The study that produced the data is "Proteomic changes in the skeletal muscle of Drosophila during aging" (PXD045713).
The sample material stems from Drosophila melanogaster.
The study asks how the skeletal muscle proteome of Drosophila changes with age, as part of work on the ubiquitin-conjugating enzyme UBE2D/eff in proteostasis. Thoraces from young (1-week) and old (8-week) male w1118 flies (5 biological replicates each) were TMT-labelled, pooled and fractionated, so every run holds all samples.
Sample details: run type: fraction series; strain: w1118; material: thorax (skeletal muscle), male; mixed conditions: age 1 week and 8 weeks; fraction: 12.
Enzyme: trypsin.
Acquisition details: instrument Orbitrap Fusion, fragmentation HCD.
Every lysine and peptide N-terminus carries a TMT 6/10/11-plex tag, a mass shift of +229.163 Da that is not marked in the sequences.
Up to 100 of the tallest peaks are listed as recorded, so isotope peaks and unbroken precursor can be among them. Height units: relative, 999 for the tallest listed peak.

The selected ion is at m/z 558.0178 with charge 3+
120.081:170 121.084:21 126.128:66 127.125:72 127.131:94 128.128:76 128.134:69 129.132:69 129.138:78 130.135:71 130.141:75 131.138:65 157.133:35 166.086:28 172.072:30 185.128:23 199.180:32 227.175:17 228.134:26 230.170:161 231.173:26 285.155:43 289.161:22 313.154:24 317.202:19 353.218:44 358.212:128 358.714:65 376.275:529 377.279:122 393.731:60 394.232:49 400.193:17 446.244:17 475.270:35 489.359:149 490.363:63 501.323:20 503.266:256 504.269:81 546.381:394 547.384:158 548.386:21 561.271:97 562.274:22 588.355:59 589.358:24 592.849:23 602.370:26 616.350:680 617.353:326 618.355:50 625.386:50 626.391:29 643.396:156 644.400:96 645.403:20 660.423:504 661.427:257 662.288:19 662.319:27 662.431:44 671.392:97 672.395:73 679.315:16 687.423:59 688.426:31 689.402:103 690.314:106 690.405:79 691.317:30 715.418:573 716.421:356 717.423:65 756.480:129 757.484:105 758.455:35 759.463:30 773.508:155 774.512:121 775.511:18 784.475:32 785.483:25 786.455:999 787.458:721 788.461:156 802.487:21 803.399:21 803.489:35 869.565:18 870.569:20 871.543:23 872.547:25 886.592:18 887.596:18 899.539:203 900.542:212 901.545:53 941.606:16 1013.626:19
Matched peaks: 126.128 (reporter); 127.125 (reporter); 127.131 (reporter); 128.128 (reporter); 128.134 (reporter); 129.132 (reporter); 129.138 (reporter); 130.135 (reporter); 130.141 (reporter); 131.138 (reporter); 157.133 (int. AI-CO); 172.072 (int. NG); 185.128 (int. AI); 199.180 (int. IL-CO); 227.175 (int. IL); 228.134 (int. LN); 230.170 (whole tag); 231.173 (whole tag 13C); 285.155 (int. LNG); 317.202 (b1); 376.275 (y1); 377.279 (y1 13C); 475.270 (a3); 489.359 (y2); 490.363 (y2 13C); 503.266 (b3); 504.269 (b3 13C); 546.381 (y3); 547.384 (y3 13C); 548.386 (y3 13C2); 588.355 (a4); 589.358 (a4 13C); 616.350 (b4); 617.353 (b4 13C); 618.355 (b4 13C2); 643.396 (y4-NH3); 644.400 (y4-NH3 13C); 645.403 (y4-NH3 13C2); 660.423 (y4); 661.427 (y4 13C); 662.431 (y4 13C2); 687.423 (a5); 688.426 (a5 13C); 715.418 (b5); 716.421 (b5 13C); 717.423 (b5 13C2); 756.480 (y5-NH3); 757.484 (y5-NH3 13C); 758.455 (a6); 759.463 (a6 13C); 773.508 (y5); 774.512 (y5 13C); 775.511 (y5 13C2); 786.455 (b6); 787.458 (b6 13C); 788.461 (b6 13C2); 869.565 (y6-NH3); 871.543 (a7); 872.547 (a7 13C); 886.592 (y6); 887.596 (y6 13C); 899.539 (b7); 900.542 (b7 13C); 901.545 (b7 13C2)
Leading candidate: SGELVAILNGLK (high)
Modified residues: only the fixed ones
Chemical formula: C70[13C]8H136N16[15N]2O21
Mass error: -1.2 ppm
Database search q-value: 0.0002
From protein: E3 ubiquitin-protein ligase Su(dx) (Su(dx), Q9Y0H4)
Residues: 165-176
Species: Drosophila melanogaster
Observed mass: 1671.032 Da